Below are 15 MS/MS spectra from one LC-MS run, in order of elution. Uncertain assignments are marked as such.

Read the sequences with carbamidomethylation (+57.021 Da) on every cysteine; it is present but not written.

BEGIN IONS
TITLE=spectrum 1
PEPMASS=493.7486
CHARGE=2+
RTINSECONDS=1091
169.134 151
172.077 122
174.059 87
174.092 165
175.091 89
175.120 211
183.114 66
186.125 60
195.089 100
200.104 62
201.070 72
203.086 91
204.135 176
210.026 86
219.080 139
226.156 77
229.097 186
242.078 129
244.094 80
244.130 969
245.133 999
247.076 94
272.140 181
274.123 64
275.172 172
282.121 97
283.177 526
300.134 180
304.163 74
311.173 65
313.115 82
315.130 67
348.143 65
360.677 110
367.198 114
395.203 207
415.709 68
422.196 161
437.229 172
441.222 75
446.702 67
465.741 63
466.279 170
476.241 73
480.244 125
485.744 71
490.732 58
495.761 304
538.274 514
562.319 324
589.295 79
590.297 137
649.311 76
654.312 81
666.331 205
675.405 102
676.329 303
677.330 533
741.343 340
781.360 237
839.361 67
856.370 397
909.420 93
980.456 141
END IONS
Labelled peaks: [(204.135, "y2 +GK"), (275.172, "y3 +A"), (589.295, "y7"), (676.329, "y8 +S"), (311.173, "b4"), (186.125, "y2-H2O"), (283.177, "a4")]
Match: GGT(-h2o)LSGDAAAGK (very weak)
Neutral mass: 985.483 Da

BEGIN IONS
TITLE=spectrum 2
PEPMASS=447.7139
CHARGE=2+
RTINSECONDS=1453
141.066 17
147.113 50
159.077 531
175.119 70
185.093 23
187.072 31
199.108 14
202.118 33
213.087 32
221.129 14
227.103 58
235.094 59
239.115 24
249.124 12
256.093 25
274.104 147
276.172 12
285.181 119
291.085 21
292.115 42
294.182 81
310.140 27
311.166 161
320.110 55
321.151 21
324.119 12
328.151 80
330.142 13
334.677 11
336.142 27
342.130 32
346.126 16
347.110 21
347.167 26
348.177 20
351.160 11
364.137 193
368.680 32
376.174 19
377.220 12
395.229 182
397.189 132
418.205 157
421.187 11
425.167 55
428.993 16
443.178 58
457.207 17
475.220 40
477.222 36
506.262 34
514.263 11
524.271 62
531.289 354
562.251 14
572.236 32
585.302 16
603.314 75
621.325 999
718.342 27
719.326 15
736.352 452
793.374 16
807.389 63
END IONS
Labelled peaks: [(147.113, "y1 +K"), (294.182, "y2 +F"), (395.229, "y3 +T"), (524.271, "y4 +E"), (621.325, "y5 +P"), (311.166, "y5^2"), (736.352, "y6 +D"), (368.680, "y6^2"), (807.389, "y7 +A"), (159.077, "b2 +SA"), (274.104, "b3 +D"), (276.172, "y2-H2O"), (377.220, "y3-H2O"), (506.262, "y4-H2O"), (603.314, "y5-H2O"), (718.342, "y6-H2O"), (719.326, "y6-NH3"), (141.066, "b2-H2O"), (256.093, "b3-H2O"), (185.093, "internal-DP-CO"), (187.072, "internal-AD"), (199.108, "internal-PE-CO"), (213.087, "internal-DP"), (221.129, "internal-TF-CO"), (227.103, "internal-PE"), (249.124, "internal-TF"), (310.140, "internal-PET-H2O"), (324.119, "internal-DPE-H2O"), (328.151, "internal-PET"), (342.130, "internal-DPE"), (443.178, "internal-DPET"), (475.220, "internal-PETF")]
Match: SADPETFK (very strong)
Precursor error: +0.2 ppm; Intensity explained: 67%; Neutral mass: 893.413 Da; Stretches of unproven order: none

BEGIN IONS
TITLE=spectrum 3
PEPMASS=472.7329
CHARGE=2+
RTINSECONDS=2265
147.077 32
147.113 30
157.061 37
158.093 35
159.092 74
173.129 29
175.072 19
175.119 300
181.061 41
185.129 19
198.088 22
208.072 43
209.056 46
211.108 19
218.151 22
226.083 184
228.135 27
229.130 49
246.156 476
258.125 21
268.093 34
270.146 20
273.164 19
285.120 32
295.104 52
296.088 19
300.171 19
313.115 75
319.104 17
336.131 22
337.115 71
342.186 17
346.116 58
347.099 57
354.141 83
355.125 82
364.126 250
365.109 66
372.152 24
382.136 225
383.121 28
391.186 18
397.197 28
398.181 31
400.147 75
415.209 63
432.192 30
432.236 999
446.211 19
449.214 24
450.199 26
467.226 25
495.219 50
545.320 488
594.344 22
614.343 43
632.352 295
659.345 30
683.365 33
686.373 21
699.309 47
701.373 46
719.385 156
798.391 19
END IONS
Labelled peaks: [(175.119, "y1 +R"), (246.156, "y2 +A"), (432.236, "y3 +W"), (545.320, "y4 +L"), (273.164, "y4^2"), (632.352, "y5 +S"), (719.385, "y6 +S"), (226.083, "b2 +E(-h2o)N"), (313.115, "b3 +S"), (400.147, "b4 +S"), (699.309, "b6 +LW"), (158.093, "y1-NH3"), (229.130, "y2-NH3"), (415.209, "y3-NH3"), (614.343, "y5-H2O"), (701.373, "y6-H2O"), (208.072, "b2-H2O"), (209.056, "b2-NH3"), (295.104, "b3-H2O"), (296.088, "b3-NH3"), (382.136, "b4-H2O"), (383.121, "b4-NH3"), (495.219, "b5-H2O"), (198.088, "a2"), (285.120, "a3"), (372.152, "a4"), (147.077, "internal-SS-CO"), (157.061, "internal-SS-H2O"), (175.072, "internal-SS"), (258.125, "internal-WA"), (300.171, "internal-LW"), (159.092, "imm. W")]
Match: E(-h2o)NSSLWAR (moderate)
Neutral mass: 943.451 Da

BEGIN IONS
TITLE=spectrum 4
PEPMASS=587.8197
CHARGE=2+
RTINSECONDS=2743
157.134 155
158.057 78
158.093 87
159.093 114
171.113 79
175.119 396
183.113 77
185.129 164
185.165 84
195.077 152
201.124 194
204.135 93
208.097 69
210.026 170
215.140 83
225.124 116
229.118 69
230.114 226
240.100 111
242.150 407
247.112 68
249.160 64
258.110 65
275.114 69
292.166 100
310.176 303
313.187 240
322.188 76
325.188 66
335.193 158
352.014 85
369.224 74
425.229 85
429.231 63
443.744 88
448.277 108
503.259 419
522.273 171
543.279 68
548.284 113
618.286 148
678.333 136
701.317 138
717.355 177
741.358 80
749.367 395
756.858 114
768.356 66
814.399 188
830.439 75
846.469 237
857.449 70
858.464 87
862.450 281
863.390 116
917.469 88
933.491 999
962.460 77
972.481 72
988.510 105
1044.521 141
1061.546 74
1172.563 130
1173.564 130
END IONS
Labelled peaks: [(335.193, "y3 +TSK"), (448.277, "y4 +I"), (678.333, "y6 +DD"), (749.367, "y7 +A"), (862.450, "y8 +I"), (933.491, "y9 +A"), (1061.546, "y10 +Q"), (242.150, "b2 +IQ"), (313.187, "b3 +A"), (1044.521, "y10-NH3"), (522.273, "y10-H2O^2"), (225.124, "b2-NH3")]
Match: IQAIADDITSK (very strong)
Precursor error: +0.6 ppm; Intensity explained: 34%; Protein's organism: Chlamydomonas reinhardtii; Neutral mass: 1173.625 Da; Stretches of unproven order: T9-K11

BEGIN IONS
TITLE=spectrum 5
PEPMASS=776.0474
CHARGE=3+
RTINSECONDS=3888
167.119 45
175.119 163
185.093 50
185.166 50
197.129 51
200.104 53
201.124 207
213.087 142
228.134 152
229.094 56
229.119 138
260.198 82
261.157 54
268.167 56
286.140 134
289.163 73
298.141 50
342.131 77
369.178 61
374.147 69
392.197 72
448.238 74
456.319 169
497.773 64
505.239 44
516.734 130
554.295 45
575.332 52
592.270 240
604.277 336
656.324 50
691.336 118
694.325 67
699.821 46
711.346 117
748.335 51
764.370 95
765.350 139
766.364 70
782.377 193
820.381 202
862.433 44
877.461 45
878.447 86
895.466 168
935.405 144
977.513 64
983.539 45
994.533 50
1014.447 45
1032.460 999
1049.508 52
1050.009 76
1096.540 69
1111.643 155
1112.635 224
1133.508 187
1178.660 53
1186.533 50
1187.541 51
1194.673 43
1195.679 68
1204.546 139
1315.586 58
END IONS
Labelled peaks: [(175.119, "y1 +R"), (289.163, "y2 +N"), (505.239, "y4 +SE"), (592.270, "y5 +S"), (691.336, "y6 +V"), (820.381, "y7 +E"), (935.405, "y8 +D"), (1032.460, "y9 +P"), (516.734, "y9^2"), (1133.508, "y10 +T"), (1204.546, "y11 +A"), (229.094, "b2 +NN"), (711.346, "b7"), (782.377, "b8 +A"), (895.466, "b9 +I"), (448.238, "b9^2"), (994.533, "b10 +V"), (497.773, "b10^2"), (1014.447, "y9-H2O"), (1186.533, "y11-H2O"), (1315.586, "y12-NH3"), (764.370, "b8-H2O"), (765.350, "b8-NH3"), (877.461, "b9-H2O"), (878.447, "b9-NH3"), (977.513, "b10-NH3"), (185.093, "internal-PD-CO"), (200.104, "internal-QA"), (201.124, "internal-EV-CO"), (213.087, "internal-PD"), (228.134, "internal-VQ"), (229.119, "internal-EV"), (298.141, "internal-SVE(-h2o)"), (342.131, "internal-PDE"), (369.178, "internal-SVE(-h2o)A"), (1187.541, "y11-H2O M+1")]
Match: NNKGSVE(-h2o)AIVQATPDEVSSENR (weak) or NNKGS(-h2o)VEAIVQATPDEVSSENR (very weak)
The peaks do not settle the modification site.
Protein's organism: Chlamydomonas reinhardtii; Neutral mass: 2325.120 Da

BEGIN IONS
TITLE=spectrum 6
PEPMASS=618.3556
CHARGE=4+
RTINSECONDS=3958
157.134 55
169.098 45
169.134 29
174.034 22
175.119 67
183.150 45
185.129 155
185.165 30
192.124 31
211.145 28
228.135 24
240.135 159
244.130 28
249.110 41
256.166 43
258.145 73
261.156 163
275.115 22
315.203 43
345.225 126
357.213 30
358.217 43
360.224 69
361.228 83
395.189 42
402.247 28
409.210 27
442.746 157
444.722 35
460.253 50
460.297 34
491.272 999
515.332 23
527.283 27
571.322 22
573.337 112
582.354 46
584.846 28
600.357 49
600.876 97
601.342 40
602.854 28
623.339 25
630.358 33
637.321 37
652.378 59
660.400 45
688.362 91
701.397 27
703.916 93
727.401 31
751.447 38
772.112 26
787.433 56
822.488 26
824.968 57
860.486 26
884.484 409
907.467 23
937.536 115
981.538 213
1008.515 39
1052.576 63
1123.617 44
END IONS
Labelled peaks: [(175.119, "y1 +R"), (582.354, "y10^2"), (660.400, "y12^2 +GV"), (703.916, "y13^2 +S"), (824.968, "y16^2 +GGQ"), (860.486, "y17^2 +A"), (772.112, "y22^3"), (652.378, "b6"), (751.447, "b7 +V"), (822.488, "b8 +A"), (460.253, "b10-NH3^2")]
Match: GVLRPEVAGGQSGVE(-h2o)VAVKVQRPR (very weak)
Neutral mass: 2469.393 Da

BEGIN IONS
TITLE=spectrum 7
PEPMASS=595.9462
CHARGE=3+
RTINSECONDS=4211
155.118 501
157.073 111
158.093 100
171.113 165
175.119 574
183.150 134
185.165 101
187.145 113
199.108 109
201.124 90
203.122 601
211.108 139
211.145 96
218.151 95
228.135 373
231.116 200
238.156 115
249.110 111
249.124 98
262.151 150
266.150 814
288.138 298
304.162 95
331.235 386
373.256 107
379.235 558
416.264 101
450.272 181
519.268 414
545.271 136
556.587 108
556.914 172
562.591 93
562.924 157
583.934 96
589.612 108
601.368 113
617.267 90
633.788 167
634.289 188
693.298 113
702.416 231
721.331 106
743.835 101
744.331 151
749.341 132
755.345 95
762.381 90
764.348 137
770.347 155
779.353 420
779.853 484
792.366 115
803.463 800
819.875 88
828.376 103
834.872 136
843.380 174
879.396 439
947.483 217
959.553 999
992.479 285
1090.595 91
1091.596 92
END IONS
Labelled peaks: [(175.119, "y1 +R"), (262.151, "y2 +S"), (519.268, "y4 +AW"), (634.289, "y5 +D"), (721.331, "y6 +S"), (992.479, "y9 +ASL"), (744.331, "y14^2"), (779.853, "y15^2 +A"), (562.924, "y16^3 +Q"), (228.135, "b2 +VQ"), (158.093, "y1-NH3"), (617.267, "y5-NH3"), (834.872, "y16-H2O^2"), (211.108, "b2-NH3")]
Match: VQASLAEGASLSDAWSR with a potassium ion in place of a proton (+37.956 Da) (unlocalised) (strong)
Protein's organism: Chlamydomonas reinhardtii; Neutral mass: 1784.817 Da

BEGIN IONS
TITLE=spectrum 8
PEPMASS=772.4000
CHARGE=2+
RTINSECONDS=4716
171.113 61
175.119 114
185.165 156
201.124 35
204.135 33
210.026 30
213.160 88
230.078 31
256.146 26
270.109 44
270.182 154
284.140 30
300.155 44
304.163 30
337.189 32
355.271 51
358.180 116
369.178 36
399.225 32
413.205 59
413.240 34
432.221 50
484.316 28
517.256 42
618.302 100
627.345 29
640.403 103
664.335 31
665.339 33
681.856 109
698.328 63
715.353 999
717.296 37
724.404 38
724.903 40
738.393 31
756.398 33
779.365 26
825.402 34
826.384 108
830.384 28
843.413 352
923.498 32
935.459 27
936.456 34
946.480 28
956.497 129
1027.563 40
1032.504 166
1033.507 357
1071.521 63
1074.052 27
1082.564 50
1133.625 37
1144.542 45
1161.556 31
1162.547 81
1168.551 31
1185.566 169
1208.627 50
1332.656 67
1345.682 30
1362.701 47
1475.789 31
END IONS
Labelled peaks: [(204.135, "y2 +GK"), (664.335, "y6"), (779.365, "y7 +D"), (935.459, "y9 +GV"), (1032.504, "y10 +P"), (1161.556, "y11 +E"), (213.160, "b2 +VL"), (270.182, "b3 +G"), (185.165, "a2")]
Match: VLGIEPGVDSMEIGK (moderate)
Neutral mass: 1542.785 Da

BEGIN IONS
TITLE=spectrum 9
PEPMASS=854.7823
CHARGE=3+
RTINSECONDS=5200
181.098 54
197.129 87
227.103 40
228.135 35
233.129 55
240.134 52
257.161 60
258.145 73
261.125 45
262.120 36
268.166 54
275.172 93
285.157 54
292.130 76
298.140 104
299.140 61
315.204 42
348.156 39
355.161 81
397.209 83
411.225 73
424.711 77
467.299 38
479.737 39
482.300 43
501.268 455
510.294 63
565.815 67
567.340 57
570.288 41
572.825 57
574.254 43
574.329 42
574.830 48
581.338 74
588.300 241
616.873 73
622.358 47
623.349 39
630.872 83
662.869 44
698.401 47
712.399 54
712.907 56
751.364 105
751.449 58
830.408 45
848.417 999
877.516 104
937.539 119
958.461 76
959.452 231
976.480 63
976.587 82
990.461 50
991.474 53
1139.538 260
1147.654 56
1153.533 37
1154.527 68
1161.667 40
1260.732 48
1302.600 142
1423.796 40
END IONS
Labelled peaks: [(275.172, "y2 +QK"), (501.268, "y4 +PE"), (588.300, "y5 +S"), (751.364, "y6 +Y"), (848.417, "y7 +P"), (424.711, "y7^2"), (976.480, "y8 +Q"), (1139.538, "y9 +Y"), (1302.600, "y10 +Y"), (197.129, "b2 +VP"), (268.166, "b3 +A"), (397.209, "b4 +E"), (510.294, "b5 +I"), (877.516, "b8 +KE(-h2o)K"), (976.587, "b9 +V"), (1147.654, "b11 +GN"), (574.329, "b11^2"), (1260.732, "b12 +L"), (630.872, "b12^2"), (1423.796, "b13 +Y"), (712.399, "b13^2"), (257.161, "y2-H2O"), (258.145, "y2-NH3"), (570.288, "y5-H2O"), (830.408, "y7-H2O"), (958.461, "y8-H2O"), (959.452, "y8-NH3"), (479.737, "y8-H2O^2"), (565.815, "b11-NH3^2"), (622.358, "b12-NH3^2"), (482.300, "a5"), (227.103, "internal-PE"), (228.135, "internal-NL"), (233.129, "internal-PY-CO"), (240.134, "internal-KE(-h2o)"), (261.125, "internal-PY"), (285.157, "internal-GNL"), (292.130, "internal-YQ"), (298.140, "internal-PAE"), (348.156, "internal-PYS"), (355.161, "internal-PEQ"), (411.225, "internal-PAEI"), (467.299, "internal-KE(-h2o)KV"), (574.254, "internal-PYSPE"), (574.830, "b11^2 M+1"), (712.907, "b13^2 M+1")]
Match: VPAEIKE(-h2o)KVGNLYYQPYSPEQK (moderate)
Neutral mass: 2561.325 Da

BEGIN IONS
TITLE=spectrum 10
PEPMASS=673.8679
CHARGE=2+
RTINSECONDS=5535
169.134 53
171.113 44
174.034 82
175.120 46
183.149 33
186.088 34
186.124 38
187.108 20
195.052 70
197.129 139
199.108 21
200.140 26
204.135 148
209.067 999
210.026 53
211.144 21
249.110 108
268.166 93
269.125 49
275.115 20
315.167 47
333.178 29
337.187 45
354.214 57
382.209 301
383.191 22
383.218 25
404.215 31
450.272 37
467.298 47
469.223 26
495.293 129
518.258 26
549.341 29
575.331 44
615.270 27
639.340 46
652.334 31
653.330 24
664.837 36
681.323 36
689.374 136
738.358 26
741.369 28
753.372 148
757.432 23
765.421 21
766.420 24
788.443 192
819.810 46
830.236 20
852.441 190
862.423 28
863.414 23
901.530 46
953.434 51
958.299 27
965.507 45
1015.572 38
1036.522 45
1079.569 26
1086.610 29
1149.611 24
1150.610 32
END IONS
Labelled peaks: [(175.120, "y1 +R"), (469.223, "y3 +FM(ox)"), (753.372, "y6 +NGL"), (852.441, "y7 +V"), (1079.569, "y9 +NI"), (1150.610, "y10 +A"), (197.129, "b2 +(+26)-LG"), (268.166, "b3 +A"), (382.209, "b4 +N"), (495.293, "b5 +I"), (765.421, "b8 +VNG"), (575.331, "y5-CH4SO"), (689.374, "y6-CH4SO"), (788.443, "y7-CH4SO"), (901.530, "y8-CH4SO"), (1015.572, "y9-CH4SO"), (1086.610, "y10-CH4SO"), (169.134, "a2"), (354.214, "a4"), (467.298, "a5")]
Match: (+26)-LGANIVNGLFM(ox)R (strong)
Precursor error: +2.7 ppm; Intensity explained: 40%; Protein's organism: Chlamydomonas reinhardtii; Neutral mass: 1345.721 Da; Stretches of unproven order: L1-G2, N7-G8, F10-M11

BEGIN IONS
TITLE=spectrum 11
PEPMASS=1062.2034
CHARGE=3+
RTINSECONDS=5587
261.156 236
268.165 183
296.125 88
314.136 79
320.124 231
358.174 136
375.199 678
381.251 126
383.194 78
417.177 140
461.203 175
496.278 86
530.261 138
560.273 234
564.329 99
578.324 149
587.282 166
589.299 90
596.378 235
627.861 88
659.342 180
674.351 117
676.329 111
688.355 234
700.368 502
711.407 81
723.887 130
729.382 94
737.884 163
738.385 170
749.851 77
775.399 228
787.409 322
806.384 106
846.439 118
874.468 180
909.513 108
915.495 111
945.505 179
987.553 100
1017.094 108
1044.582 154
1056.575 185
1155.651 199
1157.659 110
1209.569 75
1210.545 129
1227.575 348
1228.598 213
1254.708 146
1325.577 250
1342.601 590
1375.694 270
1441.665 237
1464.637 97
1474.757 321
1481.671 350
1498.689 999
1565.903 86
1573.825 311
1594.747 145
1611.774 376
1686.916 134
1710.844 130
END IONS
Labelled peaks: [(261.156, "y2 +NK"), (375.199, "y3 +N"), (1227.575, "y11"), (1342.601, "y12 +D"), (1441.665, "y13 +V"), (1498.689, "y14 +G"), (749.851, "y14^2"), (1611.774, "y15 +I"), (806.384, "y15^2"), (1710.844, "y16 +V"), (320.124, "b3 +GFD"), (417.177, "b4 +P"), (530.261, "b5 +L"), (587.282, "b6 +G"), (700.368, "b7 +L"), (915.495, "b9 +SK"), (1375.694, "b13"), (688.355, "b13^2"), (1474.757, "b14 +V"), (737.884, "b14^2"), (1573.825, "b15 +V"), (1686.916, "b16 +I"), (358.174, "y3-NH3"), (1209.569, "y11-H2O"), (1210.545, "y11-NH3"), (1325.577, "y12-NH3"), (1481.671, "y14-NH3"), (1594.747, "y15-NH3"), (268.165, "internal-PLG"), (296.125, "internal-PSE-H2O"), (314.136, "internal-PSE"), (381.251, "internal-PLGL"), (383.194, "internal-DPLG"), (461.203, "internal-PSEF"), (560.273, "internal-PSEFV"), (596.378, "internal-PLGLSK"), (659.342, "internal-PSEFVV"), (738.385, "b14^2 M+1")]
Match: GFDPLGLSKPSEFVVIGVDE(-h2o)NDQNAAKNNK (weak) or GFDPLGLSKPSEFVVIGVDEND(-h2o)QNAAKNNK (very weak)
The peaks do not settle the modification site.
Protein's organism: Chlamydomonas reinhardtii; Neutral mass: 3183.588 Da

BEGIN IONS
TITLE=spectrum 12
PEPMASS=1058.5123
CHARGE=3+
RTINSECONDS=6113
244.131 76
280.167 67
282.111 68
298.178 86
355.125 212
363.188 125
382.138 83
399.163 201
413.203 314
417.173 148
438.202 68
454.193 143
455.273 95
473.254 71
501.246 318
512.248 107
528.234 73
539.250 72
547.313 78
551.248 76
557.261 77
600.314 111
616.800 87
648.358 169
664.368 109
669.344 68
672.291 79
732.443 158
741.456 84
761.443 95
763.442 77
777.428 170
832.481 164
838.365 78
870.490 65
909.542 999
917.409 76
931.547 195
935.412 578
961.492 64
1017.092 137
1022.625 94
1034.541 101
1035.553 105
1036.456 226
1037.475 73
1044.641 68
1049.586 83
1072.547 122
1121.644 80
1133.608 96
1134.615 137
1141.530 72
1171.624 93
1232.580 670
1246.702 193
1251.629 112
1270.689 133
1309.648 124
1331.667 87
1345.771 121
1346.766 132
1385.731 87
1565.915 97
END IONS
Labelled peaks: [(551.248, "y4"), (838.365, "y7 +GTE"), (935.412, "y8 +P"), (1036.456, "y9 +T"), (1232.580, "y11 +PV"), (616.800, "y11^2"), (1331.667, "y12 +V"), (1251.629, "y22^2"), (557.261, "b6"), (672.291, "b7 +D"), (917.409, "y8-H2O"), (539.250, "b6-H2O"), (280.167, "internal-PSL-H2O"), (298.178, "internal-PSL"), (413.203, "internal-DPSL"), (501.246, "internal-ISHY")]
Match: GSDPSLDPVLFISHYDVVPVTPGTEGEW(diox)K (very weak)
Neutral mass: 3172.515 Da

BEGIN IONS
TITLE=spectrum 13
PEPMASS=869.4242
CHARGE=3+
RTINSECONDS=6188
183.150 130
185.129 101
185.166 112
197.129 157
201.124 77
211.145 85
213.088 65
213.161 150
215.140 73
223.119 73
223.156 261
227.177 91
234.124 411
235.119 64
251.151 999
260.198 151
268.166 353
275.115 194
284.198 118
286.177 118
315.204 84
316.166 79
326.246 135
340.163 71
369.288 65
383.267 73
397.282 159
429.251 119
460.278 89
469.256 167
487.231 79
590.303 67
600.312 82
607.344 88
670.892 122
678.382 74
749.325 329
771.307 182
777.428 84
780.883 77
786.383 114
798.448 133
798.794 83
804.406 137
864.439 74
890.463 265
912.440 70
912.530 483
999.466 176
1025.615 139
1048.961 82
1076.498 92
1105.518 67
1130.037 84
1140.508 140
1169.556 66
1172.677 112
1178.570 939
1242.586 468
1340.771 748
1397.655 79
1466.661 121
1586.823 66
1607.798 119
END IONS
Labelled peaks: [(260.198, "y2 +LK"), (460.278, "y4 +AE"), (607.344, "y5 +F"), (678.382, "y6 +A"), (890.463, "y8 +PD"), (1397.655, "y13"), (1607.798, "y15 +PL"), (804.406, "y15^2"), (1130.037, "y21^2"), (1178.570, "y22^2 +P"), (251.151, "b2 +LH"), (590.303, "b6"), (999.466, "b9 +FFD"), (1169.556, "y22-H2O^2"), (223.156, "a2"), (268.166, "internal-PLG"), (284.198, "internal-LGL"), (340.163, "internal-PGGQ"), (487.231, "internal-PGGQF")]
Match: LHPGGQFFDPLGLAEDPDAFAELK + a sodium ion in place of a proton (+21.982 Da) (site open) (weak)
Neutral mass: 2605.251 Da

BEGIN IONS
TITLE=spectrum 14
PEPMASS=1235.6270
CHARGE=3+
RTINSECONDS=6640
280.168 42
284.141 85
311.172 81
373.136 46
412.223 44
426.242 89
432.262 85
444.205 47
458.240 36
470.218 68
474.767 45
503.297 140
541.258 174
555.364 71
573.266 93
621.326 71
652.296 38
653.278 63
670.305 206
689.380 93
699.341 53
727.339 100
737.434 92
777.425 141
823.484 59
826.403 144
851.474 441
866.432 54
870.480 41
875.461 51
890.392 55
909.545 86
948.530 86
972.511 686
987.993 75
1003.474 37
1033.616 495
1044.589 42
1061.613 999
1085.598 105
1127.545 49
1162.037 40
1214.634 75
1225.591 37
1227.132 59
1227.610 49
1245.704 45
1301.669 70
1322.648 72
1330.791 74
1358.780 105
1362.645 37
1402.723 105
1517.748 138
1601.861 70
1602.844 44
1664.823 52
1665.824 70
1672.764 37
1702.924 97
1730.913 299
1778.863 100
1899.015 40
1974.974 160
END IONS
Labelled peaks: [(432.262, "y3 +WVK"), (503.297, "y4 +A"), (689.380, "y5 +W"), (875.461, "y6 +W"), (972.511, "y7 +P"), (1085.598, "y8 +I"), (1214.634, "y9 +E"), (1301.669, "y10 +S"), (1402.723, "y11 +T"), (1517.748, "y12 +D"), (1664.823, "y13 +F"), (1778.863, "y14 +N"), (1974.974, "y16 +PV"), (987.993, "y16^2"), (1322.648, "y22^2"), (737.434, "b6"), (851.474, "b7 +N"), (426.242, "b7^2"), (948.530, "b8 +P"), (474.767, "b8^2"), (1061.613, "b9 +I"), (1245.704, "b11 +PS"), (1358.780, "b12 +I"), (1601.861, "b14 +NE"), (1730.913, "b15 +E"), (1044.589, "b9-NH3"), (823.484, "a7"), (1033.616, "a9"), (1330.791, "a12"), (1702.924, "a15"), (284.141, "internal-PW"), (311.172, "internal-PVN"), (373.136, "internal-NEE"), (412.223, "internal-PSIN"), (444.205, "internal-WWA"), (458.240, "internal-PVNF"), (470.218, "internal-PWW"), (541.258, "internal-PWWA"), (573.266, "internal-PVNFD"), (670.305, "internal-PSINEE"), (727.339, "internal-PWWAW"), (826.403, "internal-PWWAWV"), (1665.824, "y13 M+1")]
Match: RKLLE(-h2o)DNPIPSINEEPVNFDTSEIPWWAWVK (very weak) or RKLLED(-h2o)NPIPSINEEPVNFDTSEIPWWAWVK (very weak)
The peaks do not settle the modification site.
Neutral mass: 3703.859 Da

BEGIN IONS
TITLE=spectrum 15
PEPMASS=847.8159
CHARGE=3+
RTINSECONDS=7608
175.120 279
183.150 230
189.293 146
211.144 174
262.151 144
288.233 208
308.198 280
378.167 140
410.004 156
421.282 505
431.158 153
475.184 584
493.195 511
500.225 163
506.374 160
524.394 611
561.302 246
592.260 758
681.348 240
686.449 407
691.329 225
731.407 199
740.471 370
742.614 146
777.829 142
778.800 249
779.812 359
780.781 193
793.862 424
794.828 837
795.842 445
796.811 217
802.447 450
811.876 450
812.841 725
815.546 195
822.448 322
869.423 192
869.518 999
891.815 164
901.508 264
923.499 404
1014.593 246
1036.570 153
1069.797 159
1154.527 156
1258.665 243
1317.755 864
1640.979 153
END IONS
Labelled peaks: [(175.120, "y1 +R"), (262.151, "y2 +S"), (822.448, "y8"), (923.499, "y9 +T"), (1036.570, "y10 +L"), (1317.755, "y13 +PAL"), (1640.979, "y16 +PLL"), (869.518, "y17^2 +P"), (378.167, "b3 +(fo)-TFT"), (493.195, "b4 +D"), (592.260, "b5 +V"), (691.329, "b6 +V"), (475.184, "b4-H2O"), (308.198, "internal-LPP"), (421.282, "internal-LPPL")]
Match: (fo)-TFTDVVLPPLLPALLTGTALAFSR (strong)
Precursor error: +0.2 ppm; Intensity explained: 39%; Protein's organism: Chlamydomonas reinhardtii; Neutral mass: 2540.426 Da; Stretches of unproven order: T1-T3, P9-L11, P12-L14, G17-F22

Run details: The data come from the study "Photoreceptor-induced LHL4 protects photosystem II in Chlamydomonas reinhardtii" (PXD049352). Organism(s): Chlamydomonas reinhardtii. The study examines how the LHC-like protein LHL4, induced by UV-B and blue light photoreceptor signalling in Chlamydomonas reinhardtii, protects photosystem II under light stress. Crosslinking mass spectrometry was applied to LHL4-containing blue native gel bands from thylakoids to map its interaction with monomeric photosystem II core complexes. Mildly lysed cells crosslinked with DMTMM, thylakoids purified and separated by BN-PAGE; LHL4 bands excised, re-crosslinked, in-gel digested; 180 min LC gradient, Orbitrap Exploris 480, stepped HCD, charge 3-8. The digestion used trypsin. Acquired on Orbitrap Exploris 480.